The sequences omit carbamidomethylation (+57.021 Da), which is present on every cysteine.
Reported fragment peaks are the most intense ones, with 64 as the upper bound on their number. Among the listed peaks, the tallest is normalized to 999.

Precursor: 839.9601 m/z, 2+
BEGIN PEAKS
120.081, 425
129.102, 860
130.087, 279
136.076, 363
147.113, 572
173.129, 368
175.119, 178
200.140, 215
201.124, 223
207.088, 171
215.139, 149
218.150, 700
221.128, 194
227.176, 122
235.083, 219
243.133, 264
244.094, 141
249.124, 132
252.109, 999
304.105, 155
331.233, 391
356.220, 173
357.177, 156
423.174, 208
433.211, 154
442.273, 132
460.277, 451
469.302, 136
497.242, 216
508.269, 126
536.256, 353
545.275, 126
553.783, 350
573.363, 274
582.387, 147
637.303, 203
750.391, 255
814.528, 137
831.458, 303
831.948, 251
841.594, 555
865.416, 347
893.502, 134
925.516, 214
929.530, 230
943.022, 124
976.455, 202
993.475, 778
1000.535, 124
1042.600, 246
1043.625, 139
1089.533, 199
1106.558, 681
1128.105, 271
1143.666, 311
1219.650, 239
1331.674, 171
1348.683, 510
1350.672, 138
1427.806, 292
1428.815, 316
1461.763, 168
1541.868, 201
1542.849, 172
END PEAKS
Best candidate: HNGNLTLDQIIEIAK (0.99)
Mods: none | Formula: C73H123N21O24 | Calculated mass: 1677.9050 Da | Bonds covered: 13 of 14 | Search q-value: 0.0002 | Measured neutral mass: 1677.906 Da
Fragment assignments:
129.10  y(1)-H2O
130.09  y(1)-NH3
147.11  y(1)
200.14  y(2)-H2O
201.12  y(2)-NH3
215.14  LT internal
218.15  y(2)
227.18  II internal
235.08  b(2)-NH3
243.13  IE internal
244.09  DQ internal
252.11  b(2)
331.23  y(3)
356.22  IIE internal
357.18  LDQ internal
423.17  b(4)
433.21  b(8)²⁺
460.28  y(4)
469.30  IIEI internal
497.24  b(9)²⁺
536.26  b(5)
545.28  b(10)-NH3²⁺
553.78  b(10)²⁺
573.36  y(5)
637.30  b(6)
750.39  b(7)
865.42  b(8)
929.53  y(8)
976.46  b(9)-NH3
993.48  b(9)
1089.53  b(10)-NH3
1106.56  b(10)
1143.67  y(10)
1219.65  b(11)
1348.68  b(12)
1427.81  y(13)
1428.82  y(13)+i
1461.76  b(13)
1541.87  y(14)

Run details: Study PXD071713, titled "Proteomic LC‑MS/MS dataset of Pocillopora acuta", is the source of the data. Sample organism: Pocillopora acuta. Sample details: material: whole larvae (pool of 10); time: stage 4 settler. Protein digestion was performed with trypsin. Instrument: Q Exactive HF, HCD.